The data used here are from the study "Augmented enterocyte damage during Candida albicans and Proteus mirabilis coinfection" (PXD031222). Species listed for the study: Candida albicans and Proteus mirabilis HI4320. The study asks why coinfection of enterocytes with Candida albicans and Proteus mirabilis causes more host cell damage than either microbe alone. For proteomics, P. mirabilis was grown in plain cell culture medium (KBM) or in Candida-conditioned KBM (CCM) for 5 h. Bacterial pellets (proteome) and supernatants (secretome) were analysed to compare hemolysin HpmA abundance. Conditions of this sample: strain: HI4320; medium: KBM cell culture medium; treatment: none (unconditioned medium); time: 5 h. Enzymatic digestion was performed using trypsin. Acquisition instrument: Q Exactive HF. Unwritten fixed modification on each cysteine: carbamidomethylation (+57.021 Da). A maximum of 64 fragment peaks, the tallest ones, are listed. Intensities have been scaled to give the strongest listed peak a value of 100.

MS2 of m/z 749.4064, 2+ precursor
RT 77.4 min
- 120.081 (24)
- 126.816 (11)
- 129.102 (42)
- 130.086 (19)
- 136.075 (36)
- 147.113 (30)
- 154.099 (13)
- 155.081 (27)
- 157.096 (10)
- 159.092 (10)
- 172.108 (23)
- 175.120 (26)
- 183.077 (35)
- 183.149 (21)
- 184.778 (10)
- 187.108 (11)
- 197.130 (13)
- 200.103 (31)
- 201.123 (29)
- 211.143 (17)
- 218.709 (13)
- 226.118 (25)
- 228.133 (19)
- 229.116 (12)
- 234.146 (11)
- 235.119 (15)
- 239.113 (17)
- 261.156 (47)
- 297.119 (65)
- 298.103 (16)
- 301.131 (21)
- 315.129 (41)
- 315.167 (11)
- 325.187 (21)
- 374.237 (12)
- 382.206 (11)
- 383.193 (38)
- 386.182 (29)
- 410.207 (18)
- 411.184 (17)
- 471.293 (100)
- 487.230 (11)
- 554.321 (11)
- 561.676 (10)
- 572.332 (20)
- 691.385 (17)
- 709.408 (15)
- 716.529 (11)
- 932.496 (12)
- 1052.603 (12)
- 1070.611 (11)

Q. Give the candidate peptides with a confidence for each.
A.
1. QADILTFHTPLNK (0.99)

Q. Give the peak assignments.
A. immonium F (120.081), y_1-H2O (129.102), y_1-NH3 (130.086), y_1 (147.113), a_2 (172.108), b_2-NH3 (183.077), internal PL-CO (183.149), b_2 (200.103), internal PL (211.143), internal LN (228.133), internal HT (239.113), y_2 (261.156), b_3-H2O (297.119), b_3-NH3 (298.103), b_3 (315.129), internal PLN (325.187), y_3 (374.237), internal TFH (386.182), b_4-H2O (410.207), b_4-NH3 (411.184), y_4 (471.293), internal TFHT (487.230), y_5-H2O (554.321), y_5 (572.332), y_6-H2O (691.385), y_6 (709.408), y_9-H2O (1052.603), y_9 (1070.611)

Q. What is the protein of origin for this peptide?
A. Erythronate-4-phosphate dehydrogenase (pdxB, B4EZF9, Proteus mirabilis), residues 167 to 179.

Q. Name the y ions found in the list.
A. y1, y2, y3, y4, y5, y6 and y9.